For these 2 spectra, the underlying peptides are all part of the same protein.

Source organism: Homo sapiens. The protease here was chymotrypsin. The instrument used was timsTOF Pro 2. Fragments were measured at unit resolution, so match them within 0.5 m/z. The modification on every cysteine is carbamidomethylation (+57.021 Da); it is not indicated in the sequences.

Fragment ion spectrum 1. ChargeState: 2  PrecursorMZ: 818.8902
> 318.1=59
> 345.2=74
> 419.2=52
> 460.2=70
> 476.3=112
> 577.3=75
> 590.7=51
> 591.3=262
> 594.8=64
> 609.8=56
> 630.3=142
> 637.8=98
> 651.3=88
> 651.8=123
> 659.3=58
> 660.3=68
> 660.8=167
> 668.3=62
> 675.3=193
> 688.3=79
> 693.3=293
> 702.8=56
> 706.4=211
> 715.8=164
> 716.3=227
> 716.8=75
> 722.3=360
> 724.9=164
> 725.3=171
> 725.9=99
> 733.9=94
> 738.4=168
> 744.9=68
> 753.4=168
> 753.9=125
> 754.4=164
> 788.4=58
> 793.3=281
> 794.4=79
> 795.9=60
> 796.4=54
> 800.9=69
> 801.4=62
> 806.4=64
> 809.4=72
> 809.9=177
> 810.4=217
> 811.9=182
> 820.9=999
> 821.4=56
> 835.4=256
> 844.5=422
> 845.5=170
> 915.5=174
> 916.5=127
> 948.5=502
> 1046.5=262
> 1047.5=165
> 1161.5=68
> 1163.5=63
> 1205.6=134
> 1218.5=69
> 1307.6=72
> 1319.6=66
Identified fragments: 318.1 = y_3 +EGL; 419.2 = y_4 +T; 476.3 = y_5 +G; 591.3 = y_6 +D; 722.3 = y_7 +M; 793.3 = y_8 +A; 1163.5 = y_11 +RTI; 630.3 = b_6; 844.5 = b_8 +TI; 915.5 = b_9 +A; 1046.5 = b_10 +M; 1161.5 = b_11 +D; 1218.5 = b_12 +G; 609.8 = b_12 2+; 1319.6 = b_13 +T; 660.3 = b_13 2+; 724.9 = b_14 2+ +E; 753.4 = b_15 2+ +G; 809.9 = precursor-H2O 2+; 794.4 = y_8 isotope; 845.5 = b_8 isotope; 916.5 = b_9 isotope; 1047.5 = b_10 isotope
Assignment: GESTVRTIAMDGTEGL
Assignment confidence: high, 99%

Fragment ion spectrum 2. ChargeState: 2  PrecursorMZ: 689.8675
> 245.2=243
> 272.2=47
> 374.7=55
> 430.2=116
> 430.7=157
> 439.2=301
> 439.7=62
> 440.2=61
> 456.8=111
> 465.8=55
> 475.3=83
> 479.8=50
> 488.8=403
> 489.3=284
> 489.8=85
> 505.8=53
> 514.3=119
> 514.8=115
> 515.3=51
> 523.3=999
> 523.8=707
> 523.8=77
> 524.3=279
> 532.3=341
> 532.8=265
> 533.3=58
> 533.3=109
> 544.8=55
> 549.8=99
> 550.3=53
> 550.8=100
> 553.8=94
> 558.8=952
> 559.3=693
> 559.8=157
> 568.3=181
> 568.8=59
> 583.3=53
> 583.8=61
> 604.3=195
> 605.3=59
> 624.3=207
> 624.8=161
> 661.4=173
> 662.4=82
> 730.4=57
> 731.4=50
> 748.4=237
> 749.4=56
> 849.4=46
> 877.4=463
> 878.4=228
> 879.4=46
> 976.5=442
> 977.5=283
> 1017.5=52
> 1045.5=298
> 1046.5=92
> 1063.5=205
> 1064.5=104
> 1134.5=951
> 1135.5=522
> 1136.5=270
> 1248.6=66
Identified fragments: 245.2 = y_2 +LL; 533.3 = b_4; 604.3 = b_5 +A; 661.4 = b_6 +G; 748.4 = b_7 +S; 374.7 = b_7 2+; 877.4 = b_8 +E; 439.2 = b_8 2+; 976.5 = b_9 +V; 488.8 = b_9 2+; 1063.5 = b_10 +S; 532.3 = b_10 2+; 1134.5 = b_11 +A; 624.3 = b_12 2+ +L; 730.4 = b_7-H2O; 1045.5 = b_10-H2O; 849.4 = a_8; 605.3 = b_5 isotope; 662.4 = b_6 isotope; 749.4 = b_7 isotope; 878.4 = b_8 isotope; 977.5 = b_9 isotope; 1064.5 = b_10 isotope; 1135.5 = b_11 isotope
Assignment: RFTQAGSEVSALL
Assignment confidence: high, 99%

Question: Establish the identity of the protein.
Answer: ATP synthase F(1) complex subunit beta, mitochondrial (ATP5F1B, P06576).

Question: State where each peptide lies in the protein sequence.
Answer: GESTVRTIAMDGTEGL (104-119), RFTQAGSEVSALL (310-322).

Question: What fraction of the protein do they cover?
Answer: Coverage by residue: 29 of 529 (5%).